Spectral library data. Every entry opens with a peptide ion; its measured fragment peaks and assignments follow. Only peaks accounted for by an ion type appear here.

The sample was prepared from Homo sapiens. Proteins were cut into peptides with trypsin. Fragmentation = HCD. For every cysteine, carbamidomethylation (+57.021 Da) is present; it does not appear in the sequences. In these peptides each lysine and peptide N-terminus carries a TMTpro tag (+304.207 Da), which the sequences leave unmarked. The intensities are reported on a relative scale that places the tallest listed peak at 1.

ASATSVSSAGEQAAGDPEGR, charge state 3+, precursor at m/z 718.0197
175.119		0.11 "y(1)"
187.071		0.08 "int. GE"
200.103		0.05 "int. QA"
232.140		0.18 "y(2)"
258.109		0.05 "int. EQ"
305.216		0.07 "tag ion"
315.129		0.05 "int. GEQ"
376.253		0.09 "b(1)"
441.208		0.08 "y(4)-NH3"
458.235		1.00 "y(4)"
463.285		0.06 "b(2)"
534.322		0.12 "b(3)"
617.359		0.06 "b(4)-H2O"
630.283		0.15 "y(6)"
701.321		0.21 "y(7)"
704.390		0.37 "b(5)-H2O"
722.401		0.38 "b(5)"
772.358		0.17 "y(8)"
803.459		0.09 "b(6)-H2O"
821.469		0.14 "b(6)"
883.390		0.04 "y(9)-NH3"
890.490		0.04 "b(7)-H2O"
900.416		0.09 "y(9)"
908.502		0.09 "b(7)"
977.524		0.06 "b(8)-H2O"
1086.480		0.15 "y(11)"
Assignment confidence: 99%

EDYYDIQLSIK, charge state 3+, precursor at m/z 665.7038
136.076		0.47 "imm Y"
173.128		0.04 "int. LS-CO"
201.123		0.12 "int. LS"
214.155		0.03 "int. IQ-CO"
229.118		0.03 "int. DI"
242.150		0.06 "int. IQ"
279.097		0.12 "int. DY"
305.215		0.07 "tag ion"
434.258		0.05 "b(1)"
451.321		0.55 "y(1)"
549.285		0.28 "b(2)"
564.405		0.22 "y(2)"
651.437		0.36 "y(3)"
684.353		0.04 "a(3)"
712.348		0.48 "b(3)"
764.521		0.13 "y(4)"
847.416		0.04 "a(4)"
875.412		0.12 "b(4)"
892.581		0.02 "y(5)"
990.438		1.00 "b(5)"
1103.522		0.12 "b(6)"
1231.581		0.04 "b(7)"
Assignment confidence: 99%

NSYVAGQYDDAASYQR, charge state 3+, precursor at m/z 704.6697
136.076		1.00 "imm Y"
175.119		0.41 "y(1)"
186.088		0.20 "int. GQ"
257.125		0.10 "int. AGQ"
305.216		0.21 "tag ion"
419.261		0.23 "b(1)"
488.280		0.10 "b(2)-H2O"
506.290		0.55 "b(2)"
553.272		0.13 "y(4)"
624.308		0.20 "y(5)"
641.358		0.18 "a(3)"
651.342		0.14 "b(3)-H2O"
669.354		0.85 "b(3)"
695.345		0.30 "y(6)"
768.422		0.39 "b(4)"
810.372		0.23 "y(7)"
839.461		0.15 "b(5)"
925.400		0.26 "y(8)"
1024.547		0.09 "b(7)"
1088.466		0.20 "y(9)"
Assignment confidence: 99%

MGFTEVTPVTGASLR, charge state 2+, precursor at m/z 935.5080
175.119		0.92 "y(1)"
298.176		0.19 "int. VTP"
305.215		0.49 "tag ion"
408.261		0.44 "a(1)"
436.256		0.92 "b(1)"
493.277		0.49 "b(2)"
503.293		0.27 "y(5)"
604.341		0.27 "y(6)"
612.350		0.37 "a(3)"
640.346		0.47 "b(3)"
741.392		0.29 "b(4)"
783.435		0.28 "y(8)-NH3"
800.461		1.00 "y(8)"
870.435		0.92 "b(5)"
901.507		0.55 "y(9)"
969.504		0.60 "b(6)"
1000.577		0.75 "y(10)"
1070.551		0.73 "b(7)"
1129.619		0.37 "y(11)"
1230.666		0.59 "y(12)"
1377.736		0.25 "y(13)"
1434.756		0.96 "y(14)"
Assignment confidence: 99%

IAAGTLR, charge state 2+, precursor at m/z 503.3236
112.087		0.10 "imm R-NH3"
158.092		0.24 "y(1)-NH3"
175.119		1.00 "y(1)"
271.176		0.19 "y(2)-NH3"
288.204		0.11 "y(2)"
305.215		0.17 "tag ion"
390.305		0.15 "a(1)"
418.300		0.28 "b(1)"
429.245		0.07 "y(4)-NH3"
489.337		0.20 "b(2)"
500.282		0.07 "y(5)-NH3"
517.311		0.08 "y(5)"
560.374		0.15 "b(3)"
571.319		0.10 "y(6)-NH3"
588.345		0.24 "y(6)"
617.396		0.26 "b(4)"
690.449		0.09 "a(5)"
700.432		0.13 "b(5)-H2O"
718.444		0.35 "b(5)"
Assignment confidence: 99%